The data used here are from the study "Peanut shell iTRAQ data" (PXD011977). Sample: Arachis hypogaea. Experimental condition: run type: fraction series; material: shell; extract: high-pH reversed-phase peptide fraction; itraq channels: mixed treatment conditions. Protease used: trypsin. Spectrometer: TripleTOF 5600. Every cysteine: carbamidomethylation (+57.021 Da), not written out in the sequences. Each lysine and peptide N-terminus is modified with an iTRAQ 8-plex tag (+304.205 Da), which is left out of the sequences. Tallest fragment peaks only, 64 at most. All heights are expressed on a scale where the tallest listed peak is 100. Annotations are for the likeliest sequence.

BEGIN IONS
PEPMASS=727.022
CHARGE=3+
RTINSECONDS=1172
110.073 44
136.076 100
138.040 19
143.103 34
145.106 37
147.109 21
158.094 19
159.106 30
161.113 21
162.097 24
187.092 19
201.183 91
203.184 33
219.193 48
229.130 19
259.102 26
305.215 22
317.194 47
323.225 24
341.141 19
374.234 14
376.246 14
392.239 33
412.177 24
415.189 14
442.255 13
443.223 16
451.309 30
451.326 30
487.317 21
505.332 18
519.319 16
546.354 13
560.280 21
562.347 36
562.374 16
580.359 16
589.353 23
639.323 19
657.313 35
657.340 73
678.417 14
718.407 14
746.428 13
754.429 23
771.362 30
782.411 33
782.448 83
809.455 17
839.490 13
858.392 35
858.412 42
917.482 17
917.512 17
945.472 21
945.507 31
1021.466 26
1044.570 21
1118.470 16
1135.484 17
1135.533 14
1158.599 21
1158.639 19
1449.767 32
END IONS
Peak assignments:
317.194	y3+ +AAR
560.280	y5+ +QD
657.340	y6+ +P
771.362	y7+ +N
858.412	y8+ +S
1021.466	y9+ +Y
1135.533	y10+ +N
392.239	b1+ +S
505.332	b2+ +L
562.347	b3+ +G
782.448	b5+ +YG
945.507	b6+ +Y
1044.570	b7+ +V
1158.599	b8+ +N
158.094	y1-NH3+
229.130	y2-NH3+
415.189	y4-NH3+
639.323	y6-H2O+
1118.470	y10-NH3+
487.317	b2-H2O+
917.512	a6+
136.076	immonium Y
305.215	tag ion
First choice: SLGYGYVNYSNPQDAAR
P(correct): 99%
Modifications: only the fixed ones
Elemental formula: C89[13C]7H143N26[15N]O31
Calculated monoisotopic mass: 2178.0649 Da
Bond coverage: 12 of 16
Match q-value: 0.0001
Measured neutral mass: 2178.044 Da